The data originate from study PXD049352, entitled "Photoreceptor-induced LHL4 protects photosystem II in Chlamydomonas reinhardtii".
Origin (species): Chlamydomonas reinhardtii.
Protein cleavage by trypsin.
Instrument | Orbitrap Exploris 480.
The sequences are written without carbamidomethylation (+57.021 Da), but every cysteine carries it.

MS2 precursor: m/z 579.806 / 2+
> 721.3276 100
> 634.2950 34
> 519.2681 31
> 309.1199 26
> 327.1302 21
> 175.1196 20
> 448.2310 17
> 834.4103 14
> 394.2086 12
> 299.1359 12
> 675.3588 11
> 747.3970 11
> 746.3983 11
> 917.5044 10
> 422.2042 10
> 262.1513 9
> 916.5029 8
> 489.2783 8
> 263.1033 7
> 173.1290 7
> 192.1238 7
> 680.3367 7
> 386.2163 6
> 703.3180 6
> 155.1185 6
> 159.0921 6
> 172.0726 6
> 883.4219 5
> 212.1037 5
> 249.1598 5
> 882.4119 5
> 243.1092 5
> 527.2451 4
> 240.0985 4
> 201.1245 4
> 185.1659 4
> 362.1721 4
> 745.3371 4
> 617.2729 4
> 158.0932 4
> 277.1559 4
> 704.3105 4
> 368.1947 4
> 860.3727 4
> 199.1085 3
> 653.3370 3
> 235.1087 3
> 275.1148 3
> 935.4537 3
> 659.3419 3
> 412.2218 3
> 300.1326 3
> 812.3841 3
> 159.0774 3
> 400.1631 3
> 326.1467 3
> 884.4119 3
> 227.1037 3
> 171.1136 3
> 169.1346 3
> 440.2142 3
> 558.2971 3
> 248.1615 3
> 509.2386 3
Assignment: NGAGLAWGAVSR (almost certain)
Mods: none
Chemical formula: C50H79N17O15
Monoisotopic mass: 1157.5942 Da
Explained intensity: 16%
Source protein: Uncharacterized protein (CHLRE_12g530850v5, A0A2K3D4T2)
Protein positions: 987-998
Neutral mass: 1157.597 Da
Peaks accounted for:
175.1196 y1
262.1513 y2
489.2783 y5
675.3588 y6
746.3983 y7
916.5029 y9
172.0726 b2
243.1092 b3
300.1326 b4
158.0932 y1-NH3
159.0921 imm W